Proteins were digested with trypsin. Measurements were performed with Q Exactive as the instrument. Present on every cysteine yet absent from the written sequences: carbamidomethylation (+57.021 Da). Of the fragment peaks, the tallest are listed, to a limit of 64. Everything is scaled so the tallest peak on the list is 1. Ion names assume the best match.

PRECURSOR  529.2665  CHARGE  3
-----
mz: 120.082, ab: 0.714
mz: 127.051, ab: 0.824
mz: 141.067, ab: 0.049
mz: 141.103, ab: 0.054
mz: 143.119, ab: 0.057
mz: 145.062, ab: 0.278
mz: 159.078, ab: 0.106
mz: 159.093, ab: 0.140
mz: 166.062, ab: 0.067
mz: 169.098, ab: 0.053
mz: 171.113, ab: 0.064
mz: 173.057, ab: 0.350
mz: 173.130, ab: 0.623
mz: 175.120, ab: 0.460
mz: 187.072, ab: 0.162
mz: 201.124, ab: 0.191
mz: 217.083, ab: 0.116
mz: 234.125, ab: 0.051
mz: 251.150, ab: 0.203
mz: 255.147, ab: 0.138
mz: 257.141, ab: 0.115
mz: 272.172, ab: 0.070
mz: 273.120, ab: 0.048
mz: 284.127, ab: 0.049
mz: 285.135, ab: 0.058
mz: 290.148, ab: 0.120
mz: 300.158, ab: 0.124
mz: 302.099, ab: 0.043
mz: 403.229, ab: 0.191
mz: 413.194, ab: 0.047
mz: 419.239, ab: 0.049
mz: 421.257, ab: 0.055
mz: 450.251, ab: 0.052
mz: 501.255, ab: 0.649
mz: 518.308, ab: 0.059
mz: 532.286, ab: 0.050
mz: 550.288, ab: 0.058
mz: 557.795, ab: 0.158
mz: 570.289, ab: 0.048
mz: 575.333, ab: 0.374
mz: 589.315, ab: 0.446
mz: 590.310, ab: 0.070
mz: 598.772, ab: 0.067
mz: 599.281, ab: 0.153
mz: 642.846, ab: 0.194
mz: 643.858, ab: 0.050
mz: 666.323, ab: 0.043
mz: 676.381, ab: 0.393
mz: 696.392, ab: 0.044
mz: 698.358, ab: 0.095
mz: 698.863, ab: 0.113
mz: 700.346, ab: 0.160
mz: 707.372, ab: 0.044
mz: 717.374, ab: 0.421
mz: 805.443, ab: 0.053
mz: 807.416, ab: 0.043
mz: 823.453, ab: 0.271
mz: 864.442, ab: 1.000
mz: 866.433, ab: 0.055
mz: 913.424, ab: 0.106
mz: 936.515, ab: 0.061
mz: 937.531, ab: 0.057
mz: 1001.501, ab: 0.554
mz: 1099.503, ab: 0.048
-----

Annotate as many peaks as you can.
y1 175.120 | y2 290.148 | y3 403.229 | y4 589.315 | y5 717.374 | y6 864.442 | y7 1001.501 | y7^2 501.255 | y8^2 557.795 | y10^2 642.846 | y11^2 707.372 | b2 173.057 | b3 302.099 | y2-NH3 273.120 | y5-NH3 700.346 | y11-NH3^2 698.863 | a2 145.062 | int GL-CO 143.119 | int EG-CO 159.078 | int GL 171.113 | int EG 187.072 | int IH 251.150 | int HF-CO 257.141 | int HF 285.135 | int EGL 300.158 | int HFQ 413.194 | int GLIH 421.257 | int HFQW 599.281 | imm(F) 120.082 | imm(W) 159.093

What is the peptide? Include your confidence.
#1 GDEGLIHFQWLDR, probability 99%

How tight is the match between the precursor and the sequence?
The theoretical m/z is 529.2634, which gives an error of +5.8 ppm.

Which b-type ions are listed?
b2 and b3.